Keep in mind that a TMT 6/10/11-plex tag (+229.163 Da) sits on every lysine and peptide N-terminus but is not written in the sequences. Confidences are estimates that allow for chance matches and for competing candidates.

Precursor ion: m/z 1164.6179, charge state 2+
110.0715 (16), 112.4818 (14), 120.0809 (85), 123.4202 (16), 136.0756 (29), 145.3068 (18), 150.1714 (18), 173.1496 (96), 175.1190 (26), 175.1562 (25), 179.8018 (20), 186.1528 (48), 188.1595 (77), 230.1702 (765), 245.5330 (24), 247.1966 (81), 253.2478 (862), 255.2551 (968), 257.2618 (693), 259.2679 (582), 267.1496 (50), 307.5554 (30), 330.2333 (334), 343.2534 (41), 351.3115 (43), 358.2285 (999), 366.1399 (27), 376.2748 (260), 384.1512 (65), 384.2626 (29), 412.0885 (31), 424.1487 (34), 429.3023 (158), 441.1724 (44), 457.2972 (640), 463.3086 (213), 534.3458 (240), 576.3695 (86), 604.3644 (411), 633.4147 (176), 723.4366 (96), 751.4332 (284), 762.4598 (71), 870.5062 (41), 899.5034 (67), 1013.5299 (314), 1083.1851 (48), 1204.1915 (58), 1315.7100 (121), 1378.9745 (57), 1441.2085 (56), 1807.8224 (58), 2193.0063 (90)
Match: QVFFFDPDGNGLEVASK, probability 0.99
Modifications: only the fixed ones | Calculated monoisotopic mass: 2327.2203 Da | Mass error: +0.4 ppm | Bonds covered: 10 of 16 | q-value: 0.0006 | Protein match: VOC domain-containing protein (KIW84_046429, A0A9D4XQY0) | Location: 138-154 | Taxon: Pisum sativum | Observed mass: 2327.221 Da
Ions assigned: [(376.2748, "y1"), (463.3086, "y2"), (534.3458, "y3"), (633.4147, "y4"), (762.4598, "y5"), (1315.7100, "y11"), (358.2285, "b1"), (457.2972, "b2"), (604.3644, "b3"), (751.4332, "b4"), (1013.5299, "b6"), (330.2333, "a1"), (429.3023, "a2"), (576.3695, "a3"), (723.4366, "a4"), (384.1512, "internal-PDGN"), (441.1724, "internal-PDGNG"), (120.0809, "F immonium"), (230.1702, "intact tag")]

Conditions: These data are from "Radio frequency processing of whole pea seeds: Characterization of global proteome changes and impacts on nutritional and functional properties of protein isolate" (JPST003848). The biological source of the sample is Lathyrus oleraceus subsp. oleraceus. Experimental condition: material: seed protein isolate. enzyme=trypsin. Acquired on Q Exactive.